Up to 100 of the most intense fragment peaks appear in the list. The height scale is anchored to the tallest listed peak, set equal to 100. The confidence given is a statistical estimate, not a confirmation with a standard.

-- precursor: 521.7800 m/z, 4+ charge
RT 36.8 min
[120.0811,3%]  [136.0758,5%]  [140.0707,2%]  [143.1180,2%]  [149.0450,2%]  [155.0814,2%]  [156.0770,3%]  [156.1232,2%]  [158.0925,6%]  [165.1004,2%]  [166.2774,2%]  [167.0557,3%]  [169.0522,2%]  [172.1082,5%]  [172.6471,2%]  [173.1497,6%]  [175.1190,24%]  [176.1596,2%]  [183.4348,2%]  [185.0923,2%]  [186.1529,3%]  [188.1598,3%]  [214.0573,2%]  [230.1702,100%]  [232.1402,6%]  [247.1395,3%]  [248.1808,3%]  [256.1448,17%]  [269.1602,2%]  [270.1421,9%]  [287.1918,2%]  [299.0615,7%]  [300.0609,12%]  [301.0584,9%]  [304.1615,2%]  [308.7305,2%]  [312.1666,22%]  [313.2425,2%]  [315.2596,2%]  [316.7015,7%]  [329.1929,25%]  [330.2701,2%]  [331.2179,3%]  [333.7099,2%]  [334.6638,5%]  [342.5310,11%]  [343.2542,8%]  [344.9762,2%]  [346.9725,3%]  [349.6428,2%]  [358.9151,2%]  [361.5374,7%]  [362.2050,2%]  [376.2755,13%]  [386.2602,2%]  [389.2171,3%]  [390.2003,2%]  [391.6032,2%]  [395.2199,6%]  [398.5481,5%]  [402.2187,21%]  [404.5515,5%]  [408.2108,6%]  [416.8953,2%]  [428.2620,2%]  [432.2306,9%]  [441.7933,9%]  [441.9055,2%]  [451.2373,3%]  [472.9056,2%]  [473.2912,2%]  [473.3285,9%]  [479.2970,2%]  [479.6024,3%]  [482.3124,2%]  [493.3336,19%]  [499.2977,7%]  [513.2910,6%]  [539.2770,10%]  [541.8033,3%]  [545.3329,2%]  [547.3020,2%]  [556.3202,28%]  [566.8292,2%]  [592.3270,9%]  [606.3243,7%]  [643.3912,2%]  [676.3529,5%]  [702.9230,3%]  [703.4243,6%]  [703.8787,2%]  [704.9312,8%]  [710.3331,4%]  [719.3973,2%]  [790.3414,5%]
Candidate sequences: {"[TMT6plex]-GDHEK[TMT6plex]GEM[Oxidation]GLGAVPGR": 0.99}
Modified residues: a TMT 6/10/11-plex tag on the N-terminus, a TMT 6/10/11-plex tag on K5 and oxidation on M8 | Elemental formula: C82[13C]8H148N24[15N]2O28S | Calculated monoisotopic mass: 2083.0886 Da | Error: +1.1 ppm | Explained intensity: 50% | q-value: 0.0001 | Species: Mus musculus | Order not fixed by the main ion series: M8-L10
Fragment ions:
230.1702,cleaved tag
556.3202,y(6)
329.1929,y(3)
175.1190,y(1)
312.1666,y(3)-NH3
402.2187,b(2)
342.5310,b(5)^3
539.2770,b(3)
270.1421,b(3)^2
606.3243,b(7)^2
361.5374,b(6)^3
499.2977,y(5)
513.2910,b(5)^2
158.0925,y(1)-NH3
232.1402,y(2)
404.5515,b(7)^3
334.6638,b(4)^2
541.8033,b(6)^2
428.2620,y(4)
287.1918,b(1)
165.1004,y(3)^2

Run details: Sample: Mus musculus. Digestion enzyme: trypsin. Instrument = Q Exactive HF.